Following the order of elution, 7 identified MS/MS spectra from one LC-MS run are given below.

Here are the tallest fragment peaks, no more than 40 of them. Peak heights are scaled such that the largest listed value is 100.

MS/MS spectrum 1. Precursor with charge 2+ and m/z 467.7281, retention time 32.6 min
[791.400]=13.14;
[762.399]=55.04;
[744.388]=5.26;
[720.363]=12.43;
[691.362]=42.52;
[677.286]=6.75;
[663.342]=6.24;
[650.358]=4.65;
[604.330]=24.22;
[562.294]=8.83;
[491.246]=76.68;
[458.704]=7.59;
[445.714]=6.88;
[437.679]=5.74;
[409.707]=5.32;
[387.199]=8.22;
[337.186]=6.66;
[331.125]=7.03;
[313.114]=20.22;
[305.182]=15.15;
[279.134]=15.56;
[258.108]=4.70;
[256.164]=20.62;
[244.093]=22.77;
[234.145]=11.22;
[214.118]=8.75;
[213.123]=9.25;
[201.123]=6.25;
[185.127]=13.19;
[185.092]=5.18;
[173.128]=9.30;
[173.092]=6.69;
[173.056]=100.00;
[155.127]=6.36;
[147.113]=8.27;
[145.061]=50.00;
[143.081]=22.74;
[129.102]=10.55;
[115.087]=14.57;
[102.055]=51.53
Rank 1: [+43.0058]-EASLGEASK
How sure: 99%
Competing matches: none close
Bonds covered: 7 of 8
Species: Homo sapiens
Interpreted peaks:
[791.400]=13.14 [unknown];
[762.399]=55.04 [y8];
[744.388]=5.26 [y8-H2O];
[720.363]=12.43 [unknown];
[691.362]=42.52 [y7];
[677.286]=6.75 [unknown];
[663.342]=6.24 [unknown];
[650.358]=4.65 [unknown];
[604.330]=24.22 [y6];
[562.294]=8.83 [unknown];
[491.246]=76.68 [y5];
[458.704]=7.59 [unknown];
[445.714]=6.88 [unknown];
[437.679]=5.74 [unknown];
[409.707]=5.32 [unknown];
[387.199]=8.22 [unknown];
[337.186]=6.66 [unknown];
[331.125]=7.03 [b3];
[313.114]=20.22 [b3-H2O];
[305.182]=15.15 [y3];
[279.134]=15.56 [unknown];
[258.108]=4.70 [internal GEA];
[256.164]=20.62 [unknown];
[244.093]=22.77 [b2];
[234.145]=11.22 [y2];
[214.118]=8.75 [unknown];
[213.123]=9.25 [unknown];
[201.123]=6.25 [internal SL];
[185.127]=13.19 [unknown];
[185.092]=5.18 [unknown];
[173.128]=9.30 [internal SL-CO];
[173.092]=6.69 [unknown];
[173.056]=100.00 [b1];
[155.127]=6.36 [unknown];
[147.113]=8.27 [y1];
[145.061]=50.00 [a1];
[143.081]=22.74 [unknown];
[129.102]=10.55 [y1-H2O];
[115.087]=14.57 [unknown];
[102.055]=51.53 [immonium E]

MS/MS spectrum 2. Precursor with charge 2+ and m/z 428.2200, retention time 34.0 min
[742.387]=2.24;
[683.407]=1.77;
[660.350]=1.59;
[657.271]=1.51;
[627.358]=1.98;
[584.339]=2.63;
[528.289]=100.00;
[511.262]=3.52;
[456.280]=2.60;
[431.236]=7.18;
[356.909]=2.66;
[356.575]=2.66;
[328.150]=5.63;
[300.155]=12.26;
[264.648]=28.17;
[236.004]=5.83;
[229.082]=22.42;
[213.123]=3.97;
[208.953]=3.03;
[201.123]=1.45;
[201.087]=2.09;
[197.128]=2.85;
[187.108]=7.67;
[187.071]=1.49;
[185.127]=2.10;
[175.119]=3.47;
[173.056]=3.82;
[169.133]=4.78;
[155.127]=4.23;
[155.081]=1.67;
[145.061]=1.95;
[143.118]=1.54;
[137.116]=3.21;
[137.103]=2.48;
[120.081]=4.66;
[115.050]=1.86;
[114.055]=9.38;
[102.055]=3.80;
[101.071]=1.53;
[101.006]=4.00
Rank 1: [+42.0106]-ADVPGAQR
How sure: 99%
Competing matches: none close
Bonds covered: 5 of 7
Species: Homo sapiens
Interpreted peaks:
[742.387]=2.24 [y7];
[683.407]=1.77 [unknown];
[660.350]=1.59 [unknown];
[657.271]=1.51 [unknown];
[627.358]=1.98 [y6];
[584.339]=2.63 [unknown];
[528.289]=100.00 [y5];
[511.262]=3.52 [y5-NH3];
[456.280]=2.60 [unknown];
[431.236]=7.18 [y4];
[356.909]=2.66 [unknown];
[356.575]=2.66 [unknown];
[328.150]=5.63 [b3];
[300.155]=12.26 [a3];
[264.648]=28.17 [y5^2+];
[236.004]=5.83 [unknown];
[229.082]=22.42 [b2];
[213.123]=3.97 [unknown];
[208.953]=3.03 [unknown];
[201.123]=1.45 [unknown];
[201.087]=2.09 [a2];
[197.128]=2.85 [internal VP];
[187.108]=7.67 [unknown];
[187.071]=1.49 [unknown];
[185.127]=2.10 [unknown];
[175.119]=3.47 [y1];
[173.056]=3.82 [unknown];
[169.133]=4.78 [internal VP-CO];
[155.127]=4.23 [unknown];
[155.081]=1.67 [internal PG];
[145.061]=1.95 [unknown];
[143.118]=1.54 [unknown];
[137.116]=3.21 [unknown];
[137.103]=2.48 [unknown];
[120.081]=4.66 [unknown];
[115.050]=1.86 [unknown];
[114.055]=9.38 [b1];
[102.055]=3.80 [unknown];
[101.071]=1.53 [immonium Q];
[101.006]=4.00 [unknown]

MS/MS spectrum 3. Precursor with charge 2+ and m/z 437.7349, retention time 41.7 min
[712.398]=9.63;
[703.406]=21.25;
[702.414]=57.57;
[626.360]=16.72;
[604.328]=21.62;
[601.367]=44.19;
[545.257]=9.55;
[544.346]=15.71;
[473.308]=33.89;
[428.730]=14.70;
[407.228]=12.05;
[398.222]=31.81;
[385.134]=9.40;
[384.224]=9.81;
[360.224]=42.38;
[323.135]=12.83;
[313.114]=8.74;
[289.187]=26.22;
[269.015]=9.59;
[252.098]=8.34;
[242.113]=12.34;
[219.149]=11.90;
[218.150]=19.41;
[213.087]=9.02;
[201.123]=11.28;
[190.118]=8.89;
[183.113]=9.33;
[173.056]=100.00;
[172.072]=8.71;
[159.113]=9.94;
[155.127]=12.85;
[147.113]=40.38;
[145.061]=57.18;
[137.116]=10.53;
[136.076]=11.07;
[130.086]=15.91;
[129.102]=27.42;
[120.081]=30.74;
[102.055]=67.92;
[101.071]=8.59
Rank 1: [+43.0058]-ETGALAAAK
How sure: 99%
Competing matches: none close
Bonds covered: 8 of 8
Species: Homo sapiens
Interpreted peaks:
[712.398]=9.63 [unknown];
[703.406]=21.25 [unknown];
[702.414]=57.57 [y8];
[626.360]=16.72 [unknown];
[604.328]=21.62 [unknown];
[601.367]=44.19 [y7];
[545.257]=9.55 [unknown];
[544.346]=15.71 [y6];
[473.308]=33.89 [y5];
[428.730]=14.70 [precursor-H2O^2+];
[407.228]=12.05 [unknown];
[398.222]=31.81 [unknown];
[385.134]=9.40 [unknown];
[384.224]=9.81 [unknown];
[360.224]=42.38 [y4];
[323.135]=12.83 [unknown];
[313.114]=8.74 [b3-H2O];
[289.187]=26.22 [y3];
[269.015]=9.59 [unknown];
[252.098]=8.34 [unknown];
[242.113]=12.34 [unknown];
[219.149]=11.90 [unknown];
[218.150]=19.41 [y2];
[213.087]=9.02 [unknown];
[201.123]=11.28 [y2-NH3];
[190.118]=8.89 [unknown];
[183.113]=9.33 [unknown];
[173.056]=100.00 [b1];
[172.072]=8.71 [unknown];
[159.113]=9.94 [unknown];
[155.127]=12.85 [unknown];
[147.113]=40.38 [y1];
[145.061]=57.18 [a1];
[137.116]=10.53 [unknown];
[136.076]=11.07 [unknown];
[130.086]=15.91 [y1-NH3];
[129.102]=27.42 [y1-H2O];
[120.081]=30.74 [unknown];
[102.055]=67.92 [immonium E];
[101.071]=8.59 [unknown]

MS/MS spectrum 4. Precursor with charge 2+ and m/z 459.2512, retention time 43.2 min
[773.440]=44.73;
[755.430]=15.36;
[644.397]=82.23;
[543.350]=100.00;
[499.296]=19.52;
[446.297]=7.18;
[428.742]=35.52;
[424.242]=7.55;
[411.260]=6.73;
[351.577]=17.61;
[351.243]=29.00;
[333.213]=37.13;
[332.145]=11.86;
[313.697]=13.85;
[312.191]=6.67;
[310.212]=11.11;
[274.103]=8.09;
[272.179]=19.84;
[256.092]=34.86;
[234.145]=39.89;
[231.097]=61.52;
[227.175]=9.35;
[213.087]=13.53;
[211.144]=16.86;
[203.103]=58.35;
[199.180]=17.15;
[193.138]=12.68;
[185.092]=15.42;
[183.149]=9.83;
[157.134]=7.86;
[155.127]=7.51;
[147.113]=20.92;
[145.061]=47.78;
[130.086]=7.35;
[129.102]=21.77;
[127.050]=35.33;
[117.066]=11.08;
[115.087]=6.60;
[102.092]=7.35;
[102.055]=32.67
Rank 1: [+43.0058]-TETPIVSK
How sure: 99%
Competing matches: none close
Bonds covered: 7 of 7
Species: Homo sapiens
Interpreted peaks:
[773.440]=44.73 [y7];
[755.430]=15.36 [y7-H2O];
[644.397]=82.23 [y6];
[543.350]=100.00 [y5];
[499.296]=19.52 [unknown];
[446.297]=7.18 [y4];
[428.742]=35.52 [unknown];
[424.242]=7.55 [unknown];
[411.260]=6.73 [internal TPIV];
[351.577]=17.61 [unknown];
[351.243]=29.00 [unknown];
[333.213]=37.13 [y3];
[332.145]=11.86 [unknown];
[313.697]=13.85 [y6-H2O^2+];
[312.191]=6.67 [internal TPI];
[310.212]=11.11 [internal PIV];
[274.103]=8.09 [b2];
[272.179]=19.84 [y5^2+];
[256.092]=34.86 [b2-H2O];
[234.145]=39.89 [y2];
[231.097]=61.52 [internal ET];
[227.175]=9.35 [unknown];
[213.087]=13.53 [internal ET-H2O];
[211.144]=16.86 [internal PI];
[203.103]=58.35 [internal ET-CO];
[199.180]=17.15 [unknown];
[193.138]=12.68 [unknown];
[185.092]=15.42 [unknown];
[183.149]=9.83 [internal PI-CO];
[157.134]=7.86 [unknown];
[155.127]=7.51 [unknown];
[147.113]=20.92 [y1];
[145.061]=47.78 [b1];
[130.086]=7.35 [y1-NH3];
[129.102]=21.77 [y1-H2O];
[127.050]=35.33 [unknown];
[117.066]=11.08 [a1];
[115.087]=6.60 [unknown];
[102.092]=7.35 [unknown];
[102.055]=32.67 [immonium E]

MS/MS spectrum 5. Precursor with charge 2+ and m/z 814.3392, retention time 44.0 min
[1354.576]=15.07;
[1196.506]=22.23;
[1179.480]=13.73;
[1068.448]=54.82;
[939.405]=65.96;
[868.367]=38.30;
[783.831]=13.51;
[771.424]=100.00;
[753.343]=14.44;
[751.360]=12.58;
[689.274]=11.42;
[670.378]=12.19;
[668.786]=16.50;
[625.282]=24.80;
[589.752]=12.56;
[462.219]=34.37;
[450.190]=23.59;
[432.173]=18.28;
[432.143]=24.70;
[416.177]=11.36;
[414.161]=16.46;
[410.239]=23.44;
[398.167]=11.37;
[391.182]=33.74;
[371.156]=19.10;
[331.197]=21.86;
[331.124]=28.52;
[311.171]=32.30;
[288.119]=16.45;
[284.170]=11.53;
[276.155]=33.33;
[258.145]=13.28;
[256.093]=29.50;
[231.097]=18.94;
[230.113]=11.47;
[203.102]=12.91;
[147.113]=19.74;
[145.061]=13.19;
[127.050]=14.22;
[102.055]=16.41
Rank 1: [+43.0058]-TEGTQEADQYADEK
How sure: 99%
Competing matches: none close
Bonds covered: 13 of 13
Species: Homo sapiens
Interpreted peaks:
[1354.576]=15.07 [y12];
[1196.506]=22.23 [y10];
[1179.480]=13.73 [y10-NH3];
[1068.448]=54.82 [y9];
[939.405]=65.96 [y8];
[868.367]=38.30 [y7];
[783.831]=13.51 [unknown];
[771.424]=100.00 [unknown];
[753.343]=14.44 [y6];
[751.360]=12.58 [unknown];
[689.274]=11.42 [b6];
[670.378]=12.19 [unknown];
[668.786]=16.50 [y12-H2O^2+];
[625.282]=24.80 [y5];
[589.752]=12.56 [y10-H2O^2+];
[462.219]=34.37 [y4];
[450.190]=23.59 [unknown];
[432.173]=18.28 [b4];
[432.143]=24.70 [unknown];
[416.177]=11.36 [internal EGTQ];
[414.161]=16.46 [b4-H2O];
[410.239]=23.44 [unknown];
[398.167]=11.37 [unknown];
[391.182]=33.74 [y3];
[371.156]=19.10 [unknown];
[331.197]=21.86 [unknown];
[331.124]=28.52 [b3];
[311.171]=32.30 [unknown];
[288.119]=16.45 [internal EGT];
[284.170]=11.53 [unknown];
[276.155]=33.33 [y2];
[258.145]=13.28 [y2-H2O];
[256.093]=29.50 [b2-H2O];
[231.097]=18.94 [unknown];
[230.113]=11.47 [internal TQ];
[203.102]=12.91 [unknown];
[147.113]=19.74 [y1];
[145.061]=13.19 [b1];
[127.050]=14.22 [unknown];
[102.055]=16.41 [immonium E]

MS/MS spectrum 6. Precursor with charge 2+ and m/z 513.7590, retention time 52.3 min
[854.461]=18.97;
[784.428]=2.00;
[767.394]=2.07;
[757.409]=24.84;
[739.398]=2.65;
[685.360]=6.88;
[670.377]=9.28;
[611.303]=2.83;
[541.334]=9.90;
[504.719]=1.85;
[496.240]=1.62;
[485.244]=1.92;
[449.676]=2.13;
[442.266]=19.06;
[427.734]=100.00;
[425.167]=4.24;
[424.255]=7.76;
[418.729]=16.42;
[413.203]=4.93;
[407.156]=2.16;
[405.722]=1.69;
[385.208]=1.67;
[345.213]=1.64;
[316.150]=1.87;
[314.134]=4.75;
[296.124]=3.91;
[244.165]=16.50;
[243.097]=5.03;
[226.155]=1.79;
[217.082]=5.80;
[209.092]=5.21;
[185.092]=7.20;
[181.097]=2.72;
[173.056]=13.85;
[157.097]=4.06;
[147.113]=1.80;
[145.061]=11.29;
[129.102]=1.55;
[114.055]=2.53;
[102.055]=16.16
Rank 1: [+43.0058]-EPSEVPTPK
How sure: 99%
Competing matches: none close
Bonds covered: 8 of 8
Species: Homo sapiens
Interpreted peaks:
[854.461]=18.97 [y8];
[784.428]=2.00 [unknown];
[767.394]=2.07 [unknown];
[757.409]=24.84 [y7];
[739.398]=2.65 [y7-H2O];
[685.360]=6.88 [unknown];
[670.377]=9.28 [y6];
[611.303]=2.83 [internal PSEVPT];
[541.334]=9.90 [y5];
[504.719]=1.85 [unknown];
[496.240]=1.62 [unknown];
[485.244]=1.92 [unknown];
[449.676]=2.13 [unknown];
[442.266]=19.06 [y4];
[427.734]=100.00 [y8^2+];
[425.167]=4.24 [unknown];
[424.255]=7.76 [y4-H2O];
[418.729]=16.42 [y8-H2O^2+];
[413.203]=4.93 [internal PSEV];
[407.156]=2.16 [unknown];
[405.722]=1.69 [unknown];
[385.208]=1.67 [unknown];
[345.213]=1.64 [y3];
[316.150]=1.87 [internal SEV];
[314.134]=4.75 [internal PSE];
[296.124]=3.91 [internal PSE-H2O];
[244.165]=16.50 [y2];
[243.097]=5.03 [unknown];
[226.155]=1.79 [y2-H2O];
[217.082]=5.80 [internal SE];
[209.092]=5.21 [unknown];
[185.092]=7.20 [internal PS];
[181.097]=2.72 [unknown];
[173.056]=13.85 [b1];
[157.097]=4.06 [internal PS-CO];
[147.113]=1.80 [y1];
[145.061]=11.29 [a1];
[129.102]=1.55 [y1-H2O];
[114.055]=2.53 [unknown];
[102.055]=16.16 [immonium E]

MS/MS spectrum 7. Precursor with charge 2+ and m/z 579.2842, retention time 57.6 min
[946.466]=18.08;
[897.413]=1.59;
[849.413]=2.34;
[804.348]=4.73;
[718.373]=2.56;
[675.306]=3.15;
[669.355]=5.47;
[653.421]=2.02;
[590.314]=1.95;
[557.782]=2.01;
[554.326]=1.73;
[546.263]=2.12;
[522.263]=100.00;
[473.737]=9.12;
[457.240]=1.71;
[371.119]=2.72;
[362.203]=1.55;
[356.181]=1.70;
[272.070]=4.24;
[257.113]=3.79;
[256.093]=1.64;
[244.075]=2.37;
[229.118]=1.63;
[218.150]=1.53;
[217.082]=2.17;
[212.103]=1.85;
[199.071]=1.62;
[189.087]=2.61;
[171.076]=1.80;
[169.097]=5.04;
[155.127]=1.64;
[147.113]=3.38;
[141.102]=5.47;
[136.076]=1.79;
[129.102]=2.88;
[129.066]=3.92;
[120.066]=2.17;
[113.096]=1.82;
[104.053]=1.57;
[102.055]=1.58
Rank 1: [+43.0058]-APPMQVEGSAK
How sure: 99%
Competing matches: none close
Bonds covered: 8 of 10
Species: Homo sapiens
Interpreted peaks:
[946.466]=18.08 [y9];
[897.413]=1.59 [unknown];
[849.413]=2.34 [y8];
[804.348]=4.73 [unknown];
[718.373]=2.56 [y7];
[675.306]=3.15 [unknown];
[669.355]=5.47 [unknown];
[653.421]=2.02 [unknown];
[590.314]=1.95 [y6];
[557.782]=2.01 [unknown];
[554.326]=1.73 [unknown];
[546.263]=2.12 [unknown];
[522.263]=100.00 [y10^2+];
[473.737]=9.12 [y9^2+];
[457.240]=1.71 [unknown];
[371.119]=2.72 [unknown];
[362.203]=1.55 [y4];
[356.181]=1.70 [unknown];
[272.070]=4.24 [unknown];
[257.113]=3.79 [unknown];
[256.093]=1.64 [unknown];
[244.075]=2.37 [unknown];
[229.118]=1.63 [internal VE];
[218.150]=1.53 [y2];
[217.082]=2.17 [unknown];
[212.103]=1.85 [b2];
[199.071]=1.62 [unknown];
[189.087]=2.61 [unknown];
[171.076]=1.80 [unknown];
[169.097]=5.04 [unknown];
[155.127]=1.64 [unknown];
[147.113]=3.38 [y1];
[141.102]=5.47 [unknown];
[136.076]=1.79 [unknown];
[129.102]=2.88 [y1-H2O];
[129.066]=3.92 [unknown];
[120.066]=2.17 [unknown];
[113.096]=1.82 [unknown];
[104.053]=1.57 [immonium M];
[102.055]=1.58 [immonium E]

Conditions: This one is from Homo sapiens. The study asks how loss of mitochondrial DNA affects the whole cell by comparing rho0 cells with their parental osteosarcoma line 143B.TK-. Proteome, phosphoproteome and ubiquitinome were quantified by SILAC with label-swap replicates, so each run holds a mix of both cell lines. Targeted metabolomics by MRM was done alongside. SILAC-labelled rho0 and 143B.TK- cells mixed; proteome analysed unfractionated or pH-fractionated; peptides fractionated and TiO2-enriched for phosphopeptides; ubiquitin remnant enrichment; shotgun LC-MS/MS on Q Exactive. Recorded for this sample: material: cells; strain: 143B.TK- and its rho0 derivative (mixed); method: SILAC labelling, Q Exactive; silac mix: rho0 cells versus parental 143B.TK- cells. Protein digestion was performed with trypsin. Acquired with HCD fragmentation.